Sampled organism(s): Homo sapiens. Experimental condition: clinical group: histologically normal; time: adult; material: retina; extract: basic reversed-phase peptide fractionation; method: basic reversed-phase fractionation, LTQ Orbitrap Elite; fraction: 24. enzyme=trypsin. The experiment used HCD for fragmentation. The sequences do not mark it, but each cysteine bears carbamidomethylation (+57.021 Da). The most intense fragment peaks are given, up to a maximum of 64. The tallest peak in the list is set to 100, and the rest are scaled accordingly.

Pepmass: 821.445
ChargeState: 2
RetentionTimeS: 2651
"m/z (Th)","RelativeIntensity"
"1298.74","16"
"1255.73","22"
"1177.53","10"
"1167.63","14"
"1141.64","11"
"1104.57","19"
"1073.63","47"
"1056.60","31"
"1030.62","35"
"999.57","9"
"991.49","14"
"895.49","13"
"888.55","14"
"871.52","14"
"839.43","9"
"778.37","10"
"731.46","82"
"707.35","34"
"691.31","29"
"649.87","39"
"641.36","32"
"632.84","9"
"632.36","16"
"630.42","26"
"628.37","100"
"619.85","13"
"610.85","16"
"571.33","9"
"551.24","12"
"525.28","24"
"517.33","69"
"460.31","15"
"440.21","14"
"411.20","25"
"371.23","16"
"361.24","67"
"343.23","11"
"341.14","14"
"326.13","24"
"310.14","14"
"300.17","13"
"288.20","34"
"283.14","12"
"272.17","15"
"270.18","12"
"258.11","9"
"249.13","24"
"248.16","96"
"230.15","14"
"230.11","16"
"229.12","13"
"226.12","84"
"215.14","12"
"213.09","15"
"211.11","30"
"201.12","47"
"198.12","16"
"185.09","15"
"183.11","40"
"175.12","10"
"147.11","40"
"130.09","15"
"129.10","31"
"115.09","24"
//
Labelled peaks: y1-H2O (129.10); y1-NH3 (130.09); y1 (147.11); DP-CO internal (185.09); PQ-CO internal (198.12); a2 (201.12); b2-H2O (211.11); DP internal (213.09); TI internal (215.14); PQ internal (226.12); b2 (229.12); y2-H2O (230.15); y2 (248.16); IGV internal (270.18); PQG internal (283.14); b3-H2O (326.13); DPQ internal (341.14); y3-H2O (343.23); y3 (361.24); TIGV internal (371.23); PQGQ internal (411.20); VDPQ internal (440.21); y4 (460.31); y5 (517.33); b5-H2O (551.24); y6 (630.42); y12-NH3²⁺ (641.36); y12²⁺ (649.87); y7 (731.46); y8-NH3 (871.52); y8 (888.55); y10-NH3 (1056.60); y10 (1073.63); y12 (1298.74)
Potential peptides:
#1 EVDPQGQR[Deamidated]TIGVITK | 99%
Modifications: citrullination on R8 | Theoretical neutral mass: 1640.8733 Da | Explained intensity: 62% | Bond coverage: 11 of 14 | Protein: Dynamin-1 (DNM1, Q05193) | Taxon: Homo sapiens | Order not fixed by the main ion series: E1-V2, P4-Q5, G6-Q7